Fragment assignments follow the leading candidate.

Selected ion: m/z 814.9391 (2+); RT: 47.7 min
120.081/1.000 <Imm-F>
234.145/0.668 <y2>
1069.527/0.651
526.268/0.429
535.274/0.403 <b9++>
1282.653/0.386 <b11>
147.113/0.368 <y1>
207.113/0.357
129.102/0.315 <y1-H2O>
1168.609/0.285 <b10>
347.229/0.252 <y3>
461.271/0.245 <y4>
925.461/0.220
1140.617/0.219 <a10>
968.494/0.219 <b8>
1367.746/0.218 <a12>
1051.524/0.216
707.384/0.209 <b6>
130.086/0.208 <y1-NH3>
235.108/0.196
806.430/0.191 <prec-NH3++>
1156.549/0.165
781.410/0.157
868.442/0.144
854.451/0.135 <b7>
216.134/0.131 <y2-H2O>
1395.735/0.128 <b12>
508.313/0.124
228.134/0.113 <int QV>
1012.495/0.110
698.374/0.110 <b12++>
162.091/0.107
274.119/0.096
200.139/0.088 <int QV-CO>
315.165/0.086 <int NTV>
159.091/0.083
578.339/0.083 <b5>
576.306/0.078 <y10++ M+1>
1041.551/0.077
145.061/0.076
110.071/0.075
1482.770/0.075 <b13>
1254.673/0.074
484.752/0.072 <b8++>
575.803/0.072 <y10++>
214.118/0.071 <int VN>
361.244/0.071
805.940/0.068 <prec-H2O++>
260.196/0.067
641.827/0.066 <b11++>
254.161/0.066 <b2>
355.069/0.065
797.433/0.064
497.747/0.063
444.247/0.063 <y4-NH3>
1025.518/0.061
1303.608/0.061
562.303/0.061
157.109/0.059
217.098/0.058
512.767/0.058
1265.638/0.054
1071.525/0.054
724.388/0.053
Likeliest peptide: RPPQVEFNTVNLSK - 99%
PTMs: none
Elemental formula: C72H117N21O22
Calculated monoisotopic mass: 1627.8682 Da
Precursor mass error: -2.8 ppm
Backbone bonds with an ion: 11 of 13
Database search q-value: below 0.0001
Protein: Protein panoramix (Panx, Q9W2H9)
Measured neutral mass: 1627.864 Da
Order not shown by the fragments: R1-P2, P3-Q4

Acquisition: This sample is of Drosophila melanogaster origin. The peptides come from proteins digested with trypsin. Peptides were fragmented with HCD and the spectra were recorded on Q Exactive.